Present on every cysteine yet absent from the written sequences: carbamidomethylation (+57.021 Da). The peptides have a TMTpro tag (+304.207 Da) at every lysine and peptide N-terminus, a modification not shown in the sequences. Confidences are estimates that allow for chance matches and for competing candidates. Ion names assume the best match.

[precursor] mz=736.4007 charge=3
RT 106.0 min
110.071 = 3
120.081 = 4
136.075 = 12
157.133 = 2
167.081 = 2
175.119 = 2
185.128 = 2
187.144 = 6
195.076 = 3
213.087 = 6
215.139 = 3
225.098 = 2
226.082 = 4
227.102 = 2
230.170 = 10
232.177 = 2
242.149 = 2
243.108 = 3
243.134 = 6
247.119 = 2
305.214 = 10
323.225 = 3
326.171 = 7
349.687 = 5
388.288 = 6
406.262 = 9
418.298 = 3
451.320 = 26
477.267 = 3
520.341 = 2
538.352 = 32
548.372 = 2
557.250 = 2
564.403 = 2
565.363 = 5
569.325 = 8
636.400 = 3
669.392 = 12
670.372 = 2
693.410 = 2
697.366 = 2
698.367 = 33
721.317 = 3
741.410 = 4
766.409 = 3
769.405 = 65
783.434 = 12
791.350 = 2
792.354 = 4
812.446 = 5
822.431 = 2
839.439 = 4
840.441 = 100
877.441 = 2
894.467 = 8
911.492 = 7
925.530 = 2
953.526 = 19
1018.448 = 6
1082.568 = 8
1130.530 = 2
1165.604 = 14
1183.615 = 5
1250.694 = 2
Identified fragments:
- 451.32: y1
- 538.35: y2
- 669.39: y3
- 783.43: y4
- 911.49: y5
- 406.26: b1
- 569.33: b2
- 698.37: b3
- 769.41: b4
- 840.44: b5
- 953.53: b6
- 1082.57: b7
- 1183.62: b8
- 520.34: y2-H2O
- 766.41: y4-NH3
- 894.47: y5-NH3
- 822.43: b5-H2O
- 1165.60: b8-H2O
- 670.37: a3
- 741.41: a4
- 812.45: a5
- 925.53: a6
- 157.13: internal AL-CO
- 185.13: internal AL
- 187.14: internal TI-CO
- 215.14: internal TI
- 242.15: internal IQ
- 243.11: internal QN
- 243.13: internal LE
- 136.08: immonium Y
- 305.21: intact tag
Hits:
* TYEAALETIQNMSK: confident, 99%
Modifications: only the fixed ones
Calculated mass: 2206.1801 Da
Mass error: +0.1 ppm
Precursor neutral mass: 2206.180 Da

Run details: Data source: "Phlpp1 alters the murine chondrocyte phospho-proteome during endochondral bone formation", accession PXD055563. Taxon: Mus musculus. Experimental condition: material: chondrocytes; extract: total protein (unenriched); fraction: 08. The digestion used trypsin. Spectra from Orbitrap Fusion Lumos.